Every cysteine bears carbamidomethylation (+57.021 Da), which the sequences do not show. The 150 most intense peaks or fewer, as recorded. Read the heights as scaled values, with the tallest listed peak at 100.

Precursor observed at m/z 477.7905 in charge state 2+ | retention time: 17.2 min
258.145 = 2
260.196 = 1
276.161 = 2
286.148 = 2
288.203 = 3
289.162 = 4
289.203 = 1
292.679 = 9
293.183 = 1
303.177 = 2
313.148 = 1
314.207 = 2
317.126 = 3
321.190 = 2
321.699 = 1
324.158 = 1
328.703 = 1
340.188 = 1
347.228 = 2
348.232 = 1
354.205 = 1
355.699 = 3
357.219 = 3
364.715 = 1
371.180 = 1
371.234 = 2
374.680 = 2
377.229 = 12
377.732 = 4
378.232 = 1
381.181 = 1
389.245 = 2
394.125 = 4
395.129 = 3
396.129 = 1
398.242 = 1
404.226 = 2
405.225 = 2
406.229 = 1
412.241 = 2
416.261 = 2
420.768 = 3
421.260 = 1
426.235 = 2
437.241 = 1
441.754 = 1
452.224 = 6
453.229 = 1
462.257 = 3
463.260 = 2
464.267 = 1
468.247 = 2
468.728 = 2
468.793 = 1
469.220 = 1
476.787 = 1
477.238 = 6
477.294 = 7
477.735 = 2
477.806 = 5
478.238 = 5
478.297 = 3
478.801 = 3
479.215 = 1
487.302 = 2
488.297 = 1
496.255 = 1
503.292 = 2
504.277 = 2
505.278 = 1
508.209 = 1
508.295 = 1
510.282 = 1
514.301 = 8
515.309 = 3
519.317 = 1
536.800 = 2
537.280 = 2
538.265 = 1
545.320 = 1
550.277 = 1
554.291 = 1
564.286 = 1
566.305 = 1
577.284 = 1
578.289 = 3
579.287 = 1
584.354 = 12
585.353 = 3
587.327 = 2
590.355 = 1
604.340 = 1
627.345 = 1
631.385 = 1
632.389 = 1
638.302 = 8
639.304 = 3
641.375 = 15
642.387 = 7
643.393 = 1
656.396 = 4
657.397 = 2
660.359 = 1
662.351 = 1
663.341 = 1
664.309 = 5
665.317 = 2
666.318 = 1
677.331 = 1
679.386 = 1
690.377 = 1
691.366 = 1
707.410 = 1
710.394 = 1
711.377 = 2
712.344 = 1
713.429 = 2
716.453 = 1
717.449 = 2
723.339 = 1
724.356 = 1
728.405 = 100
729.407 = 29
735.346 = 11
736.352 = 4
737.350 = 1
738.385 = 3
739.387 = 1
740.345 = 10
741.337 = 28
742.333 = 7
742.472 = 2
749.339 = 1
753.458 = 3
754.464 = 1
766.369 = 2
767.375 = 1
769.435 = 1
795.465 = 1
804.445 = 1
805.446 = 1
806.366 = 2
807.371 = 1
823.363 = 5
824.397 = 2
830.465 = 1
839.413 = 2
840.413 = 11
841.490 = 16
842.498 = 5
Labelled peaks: 258.145 internal-LSG, 286.148 y2-NH3, 292.679 y5 2+, 293.183 y5 2+ M+1, 303.177 y2, 313.148 internal-SGPA, 314.207 b3, 321.190 y6 2+, 355.699 y7-H2O 2+, 371.234 b4, 412.241 y8-H2O 2+, 416.261 y3, 487.302 y4, 584.354 y5, 585.353 y5 M+1, 641.375 y6, 710.394 y7-H2O, 711.377 y7-NH3, 728.405 y7, 729.407 y7 M+1, 841.490 y8, 842.498 y8 M+1
First choice: ILSGPAIQR - 99%
PTMs: none; Elemental formula: C42H75N13O12; Calculated monoisotopic mass: 953.5658 Da; Precursor error: +0.7 ppm; Share of listed intensity explained: 41%; Protein: Ribose-phosphate pyrophosphokinase (prs, Q1D294); Residues: 254-262; Organism: Myxococcus xanthus; Neutral mass: 953.566 Da; Specificity: one end was not made by the enzyme; Residues whose order the peaks leave open: Q8-R9

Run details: Organism of origin: Myxococcus xanthus DK 1622. Experimental condition: strain: DK1622 background; material: cells. Peptides were produced with trypsin as the protease. Acquired on Orbitrap Exploris 480 with HCD.